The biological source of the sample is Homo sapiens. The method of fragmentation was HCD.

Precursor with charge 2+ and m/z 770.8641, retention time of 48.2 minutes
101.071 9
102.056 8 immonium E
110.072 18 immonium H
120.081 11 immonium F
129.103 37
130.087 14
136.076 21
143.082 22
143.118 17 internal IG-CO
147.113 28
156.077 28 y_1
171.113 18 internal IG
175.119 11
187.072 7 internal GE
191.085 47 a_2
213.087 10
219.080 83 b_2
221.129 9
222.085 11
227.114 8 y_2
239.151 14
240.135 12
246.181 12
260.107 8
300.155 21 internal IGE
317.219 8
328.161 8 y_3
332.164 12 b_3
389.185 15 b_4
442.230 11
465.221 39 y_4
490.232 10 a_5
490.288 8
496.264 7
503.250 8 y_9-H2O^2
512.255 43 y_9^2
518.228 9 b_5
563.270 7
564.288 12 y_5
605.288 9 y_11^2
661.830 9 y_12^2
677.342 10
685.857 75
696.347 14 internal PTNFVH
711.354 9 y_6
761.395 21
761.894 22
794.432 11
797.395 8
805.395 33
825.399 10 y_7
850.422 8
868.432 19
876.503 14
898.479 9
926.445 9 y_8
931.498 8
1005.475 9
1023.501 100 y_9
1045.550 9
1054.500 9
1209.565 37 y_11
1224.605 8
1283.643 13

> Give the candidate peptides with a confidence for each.
SMIGEPTNFVHTAH
Estimated confidence: very high, 99%

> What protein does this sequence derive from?
CDC42 small effector protein 2 (CDC42SE2, Q9NRR3), residues 27 to 40.

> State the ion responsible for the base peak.
The peak at m/z 1023.501 comes from y_9, that is, the last 9 residues (PTNFVHTAH), charge 1+.